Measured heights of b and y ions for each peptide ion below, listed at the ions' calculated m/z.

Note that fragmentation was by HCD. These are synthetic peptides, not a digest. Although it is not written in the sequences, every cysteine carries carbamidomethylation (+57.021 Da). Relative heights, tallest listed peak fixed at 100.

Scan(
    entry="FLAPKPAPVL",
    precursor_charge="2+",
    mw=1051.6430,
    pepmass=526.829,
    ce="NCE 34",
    mz_array=[132.102, 231.170, 261.160, 279.176, 328.223, 332.197, 361.234, 399.260, 411.747, 496.313, 624.408, 654.397, 721.461, 725.434, 792.498, 905.582, 921.556],
    intensity_array=[24, 3, 100, 2, 39, 16, 4, 4, 8, 53, 14, 3, 54, 20, 62, 5, 9],
    label=["y1", "y2", "b2", "b5++", "y3", "b3", "y7++", "y4", "b8++", "y5", "y6", "b6", "y7", "b7", "y8", "y9", "b9"]
)

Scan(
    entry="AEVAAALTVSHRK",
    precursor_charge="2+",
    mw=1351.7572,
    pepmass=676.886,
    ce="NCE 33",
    mz_array=[147.113, 201.087, 300.155, 371.193, 420.756, 440.273, 442.230, 456.275, 491.793, 513.267, 527.305, 527.312, 576.846, 626.373, 727.421, 840.505, 911.542, 982.579, 1053.616, 1152.685],
    intensity_array=[34, 100, 65, 38, 13, 11, 32, 9, 21, 24, 56, 56, 41, 39, 99, 93, 97, 80, 57, 24],
    label=["y1", "b2", "b3", "b4", "y7++", "y3", "b5", "y8++", "y9++", "b6", "y4", "y10++", "y11++", "y5", "y6", "y7", "y8", "y9", "y10", "y11"]
)

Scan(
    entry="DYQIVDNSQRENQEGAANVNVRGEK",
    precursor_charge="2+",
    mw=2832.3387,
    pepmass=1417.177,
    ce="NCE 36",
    mz_array=[333.177, 407.156, 489.278, 520.240, 588.346, 702.389, 801.458, 885.946, 915.501, 949.975, 993.491, 1050.512, 1108.026, 1114.596, 1219.570, 1251.092, 1344.124, 1348.613, 1359.663],
    intensity_array=[2, 6, 3, 3, 1, 3, 2, 2, 1, 2, 4, 100, 3, 9, 1, 6, 5, 2, 33],
    label=["y3", "b3", "y4", "b4", "y5", "y6", "y7", "y16++", "y8", "y17++", "y18++", "y19++", "y20++", "y11", "b10", "b22++", "b24++", "b11", "y24++"]
)

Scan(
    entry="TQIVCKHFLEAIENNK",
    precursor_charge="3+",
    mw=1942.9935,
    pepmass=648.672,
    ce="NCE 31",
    mz_array=[147.113, 230.114, 261.156, 343.198, 375.199, 434.229, 442.266, 504.241, 507.763, 564.305, 607.812, 617.325, 628.826, 664.345, 671.859, 688.362, 720.887, 751.875, 785.408, 801.409, 817.405, 842.430, 857.951, 899.451, 930.489, 1014.519, 1077.557, 1214.616, 1342.711],
    intensity_array=[8, 100, 10, 20, 12, 6, 2, 15, 9, 7, 7, 12, 6, 10, 2, 22, 2, 27, 12, 47, 28, 2, 81, 3, 21, 2, 14, 14, 2],
    label=["y1", "b2", "y2", "b3", "y3", "b7++", "b4", "y4", "b8++", "b9++", "y10++", "y5", "b10++", "b11++", "y11++", "y6", "b12++", "y12++", "b13++", "y13++", "y7", "b14++", "y14++", "b15++", "y8", "b8", "y9", "y10", "y11"]
)

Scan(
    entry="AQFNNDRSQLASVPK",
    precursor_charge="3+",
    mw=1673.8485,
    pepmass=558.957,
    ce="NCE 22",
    mz_array=[200.103, 244.166, 307.697, 343.234, 347.171, 423.696, 430.266, 461.214, 493.293, 501.303, 531.242, 550.807, 587.784, 607.828, 614.387, 623.302, 664.849, 666.818, 738.384, 742.446, 802.413],
    intensity_array=[22, 4, 1, 1, 2, 1, 1, 1, 1, 2, 1, 2, 1, 3, 2, 1, 15, 1, 100, 1, 1],
    label=["b2", "y2", "y6++", "y3", "b3", "b7++", "y4", "b4", "y9++", "y5", "b9++", "y10++", "b10++", "y11++", "y6", "b11++", "y12++", "b12++", "y13++", "y7", "y14++"]
)

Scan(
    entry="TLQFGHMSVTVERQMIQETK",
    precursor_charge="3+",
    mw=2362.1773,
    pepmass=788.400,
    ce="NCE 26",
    mz_array=[147.113, 215.139, 248.160, 343.198, 774.906, 840.426, 908.956, 929.969, 937.467, 1011.001, 1058.519, 1075.030],
    intensity_array=[35, 38, 15, 20, 28, 20, 48, 17, 73, 100, 37, 50],
    label=["y1", "b2", "y2", "b3", "y13++", "y14++", "y15++", "b16++", "y16++", "y17++", "b18++", "y18++"]
)

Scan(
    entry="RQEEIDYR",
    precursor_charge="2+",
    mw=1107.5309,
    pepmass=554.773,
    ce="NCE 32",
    mz_array=[175.119, 285.167, 338.182, 414.210, 453.209, 543.252, 566.293, 656.336, 695.336, 771.363, 824.378, 934.427, 952.437],
    intensity_array=[5, 1, 100, 2, 1, 3, 1, 2, 1, 69, 1, 2, 3],
    label=["y1", "b2", "y2", "b3", "y3", "b4", "y4", "b5", "y5", "b6", "y6", "b7", "y7"]
)

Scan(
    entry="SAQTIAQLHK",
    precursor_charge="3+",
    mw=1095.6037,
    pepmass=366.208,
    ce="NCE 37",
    mz_array=[147.113, 159.076, 284.172, 287.135, 298.679, 388.183, 397.256, 505.293, 525.314, 596.352, 709.436, 810.483],
    intensity_array=[30, 48, 100, 8, 6, 4, 26, 3, 9, 52, 10, 6],
    label=["y1", "b2", "y2", "b3", "y5++", "b4", "y3", "y9++", "y4", "y5", "y6", "y7"]
)

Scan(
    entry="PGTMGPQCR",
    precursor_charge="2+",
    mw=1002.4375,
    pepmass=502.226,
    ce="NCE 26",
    mz_array=[155.081, 175.119, 256.129, 280.634, 309.145, 335.150, 374.665, 387.170, 425.189, 444.191, 453.700, 463.208, 560.261, 617.282, 669.302, 748.323, 849.371, 906.392],
    intensity_array=[23, 7, 36, 1, 1, 4, 4, 13, 7, 4, 1, 2, 39, 100, 1, 39, 34, 54],
    label=["b2", "y1", "b3", "y4++", "y5++", "y2", "y6++", "b4", "y7++", "b5", "y8++", "y3", "y4", "y5", "b7", "y6", "y7", "y8"]
)

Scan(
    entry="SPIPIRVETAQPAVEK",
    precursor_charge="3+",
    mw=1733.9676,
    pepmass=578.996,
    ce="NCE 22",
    mz_array=[147.113, 185.092, 298.176, 446.766, 497.290, 543.314, 596.838, 670.880, 671.372, 719.407, 742.409, 775.949, 824.475, 843.457],
    intensity_array=[1, 6, 17, 1, 1, 4, 2, 2, 2, 100, 1, 13, 1, 1],
    label=["y1", "b2", "b3", "b8++", "b9++", "y5", "b11++", "y12++", "y6", "y13++", "y7", "y14++", "y15++", "y8"]
)

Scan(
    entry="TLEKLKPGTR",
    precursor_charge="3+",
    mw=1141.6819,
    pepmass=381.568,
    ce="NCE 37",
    mz_array=[175.119, 215.139, 215.624, 276.167, 279.672, 333.188, 336.214, 344.182, 400.261, 430.241, 464.782, 472.277, 521.324, 558.336, 585.361, 671.420, 799.515, 928.557],
    intensity_array=[14, 11, 13, 3, 2, 23, 1, 1, 4, 100, 3, 1, 1, 22, 1, 22, 3, 1],
    label=["y1", "b2", "y4++", "y2", "y5++", "y3", "y6++", "b3", "y7++", "y4", "y8++", "b4", "y9++", "y5", "b5", "y6", "y7", "y8"]
)

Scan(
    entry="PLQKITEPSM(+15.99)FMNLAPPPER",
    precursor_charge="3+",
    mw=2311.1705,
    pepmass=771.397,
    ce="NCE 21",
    mz_array=[175.119, 298.164, 339.203, 498.267, 595.320, 644.834, 666.357, 710.354, 751.860, 767.376, 779.441, 810.472, 816.381, 823.918, 859.436, 893.484, 907.963, 987.495, 1024.524, 1171.593, 1717.865],
    intensity_array=[3, 24, 2, 3, 100, 6, 34, 11, 12, 16, 8, 16, 5, 28, 54, 11, 2, 3, 4, 3, 3],
    label=["y1", "y5++", "b3", "y4", "y5", "b11++", "y6", "b12++", "y13++", "b13++", "y7", "b7", "y14++", "b14++", "b15++", "y8", "b16++", "y17++", "y9", "y10", "b15"]
)